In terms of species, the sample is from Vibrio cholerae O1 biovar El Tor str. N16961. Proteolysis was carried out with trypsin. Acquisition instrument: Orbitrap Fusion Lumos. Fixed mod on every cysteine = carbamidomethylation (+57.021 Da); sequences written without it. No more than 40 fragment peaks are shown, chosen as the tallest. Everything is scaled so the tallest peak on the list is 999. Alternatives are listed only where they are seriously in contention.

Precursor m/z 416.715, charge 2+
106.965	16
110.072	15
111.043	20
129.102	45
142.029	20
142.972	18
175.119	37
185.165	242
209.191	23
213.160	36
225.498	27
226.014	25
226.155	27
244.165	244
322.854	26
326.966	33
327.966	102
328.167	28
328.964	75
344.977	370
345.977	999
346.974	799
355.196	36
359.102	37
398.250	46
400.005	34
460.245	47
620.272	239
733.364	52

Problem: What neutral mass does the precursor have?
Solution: 831.415 Da; that is (m/z − 1.00728) times 2.

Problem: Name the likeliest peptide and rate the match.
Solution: VICSEPK
Reliability: high

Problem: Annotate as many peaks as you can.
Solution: y2+ 244.17; a2+ 185.17; y5+ 620.27; y6+ 733.36; y4+ 460.25; y1-H2O+ 129.10; b2+ 213.16; y3-H2O+ 355.20; y2-H2O+ 226.16

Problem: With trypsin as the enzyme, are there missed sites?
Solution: None present.

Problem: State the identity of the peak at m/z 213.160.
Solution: The peak at m/z 213.160 is the ion b2+, which here means the first 2 residues (VI), charge 1+.

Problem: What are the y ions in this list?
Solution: y2, y4, y5 and y6.

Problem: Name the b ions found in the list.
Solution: b2.